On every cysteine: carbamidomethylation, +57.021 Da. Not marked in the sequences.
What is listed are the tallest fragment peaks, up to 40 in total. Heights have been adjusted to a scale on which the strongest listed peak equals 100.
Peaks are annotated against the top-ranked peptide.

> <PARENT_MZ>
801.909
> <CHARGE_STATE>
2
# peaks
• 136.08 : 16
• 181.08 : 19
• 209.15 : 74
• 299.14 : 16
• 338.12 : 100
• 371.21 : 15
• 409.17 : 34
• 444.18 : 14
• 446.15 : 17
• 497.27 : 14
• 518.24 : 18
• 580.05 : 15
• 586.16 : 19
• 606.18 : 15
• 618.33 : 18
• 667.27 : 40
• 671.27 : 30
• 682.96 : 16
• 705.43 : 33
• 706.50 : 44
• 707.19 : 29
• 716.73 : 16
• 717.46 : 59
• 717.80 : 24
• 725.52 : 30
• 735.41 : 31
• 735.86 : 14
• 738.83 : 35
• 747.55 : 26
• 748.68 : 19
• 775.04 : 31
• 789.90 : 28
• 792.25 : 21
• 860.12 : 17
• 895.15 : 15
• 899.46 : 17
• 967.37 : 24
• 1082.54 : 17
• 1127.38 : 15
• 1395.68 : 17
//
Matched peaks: 705.43 (y6), 209.15 (b2), 338.12 (b3), 409.17 (b4), 735.41 (b7), 371.21 (y3-H2O), 181.08 (a2), 618.33 (y5 or b6-H2O), 967.37 (y8 or b9-H2O), 136.08 (Y immonium)
Peptide matches:
- AHEAINVYSTQEIK (almost certain)
Calculated monoisotopic mass: 1601.8049 Da
Intensity explained: 35%
Bond coverage: 5 of 13
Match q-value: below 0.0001
Protein match: Sulfate adenylyltransferase (sat, Q111K4)
Protein's organism: Trichodesmium erythraeum
Measured neutral mass: 1601.803 Da

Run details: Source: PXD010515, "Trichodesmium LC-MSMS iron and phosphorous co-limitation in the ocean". The sample under study is from Trichodesmium erythraeum IMS101. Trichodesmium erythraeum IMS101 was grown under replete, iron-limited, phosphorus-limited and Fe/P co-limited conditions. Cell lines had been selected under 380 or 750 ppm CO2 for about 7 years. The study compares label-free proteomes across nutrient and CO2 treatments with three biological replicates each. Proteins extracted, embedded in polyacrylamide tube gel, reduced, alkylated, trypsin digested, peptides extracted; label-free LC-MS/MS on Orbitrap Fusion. Conditions of this sample: strain: IMS101. Proteins were cut into peptides with trypsin. Instrument used: Orbitrap Fusion. MS2 resolution: low (0.5 m/z tolerance).